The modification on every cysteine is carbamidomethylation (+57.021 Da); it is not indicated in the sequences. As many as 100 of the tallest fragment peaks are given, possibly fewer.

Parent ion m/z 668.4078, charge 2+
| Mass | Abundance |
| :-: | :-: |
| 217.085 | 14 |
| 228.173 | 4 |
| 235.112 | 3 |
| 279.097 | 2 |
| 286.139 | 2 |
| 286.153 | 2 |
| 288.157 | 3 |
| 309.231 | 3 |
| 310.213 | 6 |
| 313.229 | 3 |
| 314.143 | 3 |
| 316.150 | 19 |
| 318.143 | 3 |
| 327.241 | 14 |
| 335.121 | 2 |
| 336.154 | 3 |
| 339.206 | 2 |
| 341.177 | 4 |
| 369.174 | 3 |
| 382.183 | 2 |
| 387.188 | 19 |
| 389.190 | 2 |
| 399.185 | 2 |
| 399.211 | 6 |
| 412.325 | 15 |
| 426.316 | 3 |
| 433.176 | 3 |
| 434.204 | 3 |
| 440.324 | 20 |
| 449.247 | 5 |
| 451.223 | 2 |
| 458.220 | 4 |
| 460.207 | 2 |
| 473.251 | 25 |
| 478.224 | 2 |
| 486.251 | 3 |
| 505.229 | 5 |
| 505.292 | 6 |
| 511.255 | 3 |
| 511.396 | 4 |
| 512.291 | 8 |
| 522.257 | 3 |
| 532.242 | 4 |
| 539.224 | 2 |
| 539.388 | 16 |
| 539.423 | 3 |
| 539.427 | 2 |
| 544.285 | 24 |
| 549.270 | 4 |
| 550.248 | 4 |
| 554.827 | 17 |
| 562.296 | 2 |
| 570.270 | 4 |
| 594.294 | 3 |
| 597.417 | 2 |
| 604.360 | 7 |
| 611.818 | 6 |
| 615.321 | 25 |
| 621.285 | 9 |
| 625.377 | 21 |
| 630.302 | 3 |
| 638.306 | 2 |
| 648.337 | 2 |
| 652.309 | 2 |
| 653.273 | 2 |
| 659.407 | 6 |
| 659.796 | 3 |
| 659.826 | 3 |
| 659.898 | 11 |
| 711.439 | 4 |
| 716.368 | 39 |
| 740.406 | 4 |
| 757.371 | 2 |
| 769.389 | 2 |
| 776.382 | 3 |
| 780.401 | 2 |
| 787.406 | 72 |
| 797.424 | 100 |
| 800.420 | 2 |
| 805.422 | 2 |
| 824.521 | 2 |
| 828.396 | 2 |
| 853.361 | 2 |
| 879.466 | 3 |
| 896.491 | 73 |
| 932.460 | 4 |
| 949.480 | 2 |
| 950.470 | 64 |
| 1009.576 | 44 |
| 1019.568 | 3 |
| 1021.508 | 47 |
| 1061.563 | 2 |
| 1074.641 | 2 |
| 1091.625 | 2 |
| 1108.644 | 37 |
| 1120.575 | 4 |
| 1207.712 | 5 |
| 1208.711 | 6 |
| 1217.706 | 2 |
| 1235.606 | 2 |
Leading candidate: KVVIVGDILHSR 99%
Modifications: none; Molecular formula: C60H106N18O16; Monoisotopic mass: 1334.8034 Da; Error: -1.8 ppm; Explained intensity: 46%; Bond coverage: 9 of 11; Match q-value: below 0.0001
Explained peaks: y3 (399.211); y4 (512.291); y5 (625.377); y6 (740.406); y7 (797.424); y8 (896.491); y9 (1009.576); y9++ (505.292); y10 (1108.644); y10++ (554.827); y11 (1207.712); y11++ (604.360); b2 (228.173); b3 (327.241); b4 (440.324); b5 (539.388); b7 (711.439); b8 (824.521); y3-NH3 (382.183); y7-NH3 (780.401); y8-NH3 (879.466); y10-NH3 (1091.625); b3-H2O (309.231); b3-NH3 (310.213); a4 (412.325); a5 (511.396); p-H2O++ (659.407); p-NH3++ (659.898); int(GDI) (286.139); y11 M+1 (1208.711)

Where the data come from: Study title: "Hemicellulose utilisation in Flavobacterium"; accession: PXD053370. The sample was taken from Flavobacterium sp. F52. Sample details: material: whole cells; medium: minimal A medium with glucose. The sample was digested using trypsin. The experiment used Orbitrap Fusion as its mass spectrometer.